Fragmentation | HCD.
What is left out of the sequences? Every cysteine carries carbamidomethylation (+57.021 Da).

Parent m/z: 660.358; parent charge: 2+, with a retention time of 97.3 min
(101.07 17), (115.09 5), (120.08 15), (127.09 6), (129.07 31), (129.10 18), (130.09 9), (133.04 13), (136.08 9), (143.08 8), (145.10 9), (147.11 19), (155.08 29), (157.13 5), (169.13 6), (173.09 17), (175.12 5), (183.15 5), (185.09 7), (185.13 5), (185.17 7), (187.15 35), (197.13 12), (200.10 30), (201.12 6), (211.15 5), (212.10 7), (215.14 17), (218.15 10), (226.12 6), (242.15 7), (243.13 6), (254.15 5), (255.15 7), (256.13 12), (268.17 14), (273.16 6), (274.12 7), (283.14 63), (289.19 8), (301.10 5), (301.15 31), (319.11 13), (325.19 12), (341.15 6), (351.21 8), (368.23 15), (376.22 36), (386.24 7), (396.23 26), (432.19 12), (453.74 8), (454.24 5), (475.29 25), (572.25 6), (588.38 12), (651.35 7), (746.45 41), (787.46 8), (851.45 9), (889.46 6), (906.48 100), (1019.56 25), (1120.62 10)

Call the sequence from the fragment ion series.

For the precursor at m/z 660.358 in charge state 2+, the neutral mass is 1318.701 Da.

y ions in order from the C-terminus, measured from water plus a proton (19.018):
y1 147.11: +128.09 = K
y2 218.15: +71.04 = A
y3 289.19: +71.04 = A
y4 376.22: +87.03 = S
y5 475.29: +99.07 = V
y6 588.38: +113.09 = L/I
y8 746.45: +158.07 = tentatively A + S, or G + T, order unknown
y9 906.48: +160.03 = C(+57.02)
y10 1019.56: +113.08 = L/I
y11 1120.62: +101.06 = T
Final y -> MH+: 199.09 = tentatively A + Q, order unknown

The b ions, taken from the N-terminus, build up from a proton (1.007):
b? 129.07: +128.06 = tentatively Q, or A + G, order unknown
b? 200.10: +71.03 = A
b? 301.15: +101.05 = T

Partial sequence: <gap 128.06>ATLC<gap 158.07>LVSAAK. Read L as L or I.

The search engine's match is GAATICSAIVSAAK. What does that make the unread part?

128.06 = GA (calculated 128.059)
158.07 = SA (calculated 158.069)
The whole peptide comes to 1318.691 Da, against 1318.701 measured.

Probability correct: 0.99
Peak labels:
y1 147.11
y2 218.15
y3 289.19
y4 376.22
y5 475.29
y6 588.38
y8 746.45
y9 906.48
y9^2 453.74
y10 1019.56
y11 1120.62
b2 129.07
b3 200.10
b4 301.15
y1-H2O 129.10
y1-NH3 130.09
y2-NH3 201.12
b4-H2O 283.14
b5-H2O 396.23
a2 101.07
a4 273.16
prec-H2O^2 651.35
int. AA-CO 115.09
int. AA 143.08
int. AT-CO 145.10
int. AT-H2O 155.08
int. AI-CO 157.13
int. AT 173.09
int. AI 185.13
int. TI-CO 187.15
int. TI-H2O 197.13
int. TI 215.14
int. IC 274.12
int. CSA-H2O 301.10
int. CSA 319.11
int. ICSA 432.19
immonium C(cam) 133.04